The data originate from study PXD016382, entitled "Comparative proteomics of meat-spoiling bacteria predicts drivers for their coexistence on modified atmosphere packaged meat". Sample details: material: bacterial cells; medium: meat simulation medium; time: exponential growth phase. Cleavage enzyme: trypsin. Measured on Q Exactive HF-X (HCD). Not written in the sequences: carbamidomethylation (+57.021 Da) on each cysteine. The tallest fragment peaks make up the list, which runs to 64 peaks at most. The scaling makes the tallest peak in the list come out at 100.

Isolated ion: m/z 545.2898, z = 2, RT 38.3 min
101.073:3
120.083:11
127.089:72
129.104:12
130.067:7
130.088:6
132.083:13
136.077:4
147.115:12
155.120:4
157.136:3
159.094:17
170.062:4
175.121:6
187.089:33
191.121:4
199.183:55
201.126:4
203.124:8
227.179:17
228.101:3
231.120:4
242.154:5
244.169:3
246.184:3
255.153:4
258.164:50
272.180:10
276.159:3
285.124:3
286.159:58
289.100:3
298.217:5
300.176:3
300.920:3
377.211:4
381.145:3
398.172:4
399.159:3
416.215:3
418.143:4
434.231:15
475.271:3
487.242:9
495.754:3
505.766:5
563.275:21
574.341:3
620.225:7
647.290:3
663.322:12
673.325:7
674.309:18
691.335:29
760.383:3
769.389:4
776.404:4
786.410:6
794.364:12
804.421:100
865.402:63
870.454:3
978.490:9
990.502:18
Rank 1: VWLQEGTEK
Posterior probability: 0.99
Modifications: none | Calculated monoisotopic mass: 1088.5502 Da | Bonds covered: 8 of 8 | Neutral mass: 1088.565 Da
Fragment assignments:
  101.073 Q immonium
  129.104 y1-H2O
  130.088 y1-NH3
  147.115 y1
  159.094 W immonium
  242.154 LQ internal
  258.164 a2
  272.180 WL-CO internal
  276.159 y2
  286.159 b2
  300.176 WL internal
  377.211 y3
  434.231 y4
  487.242 y8-NH3^2
  495.754 y8^2
  563.275 y5
  673.325 y6-H2O
  674.309 y6-NH3
  691.335 y6
  786.410 y7-H2O
  804.421 y7
  990.502 y8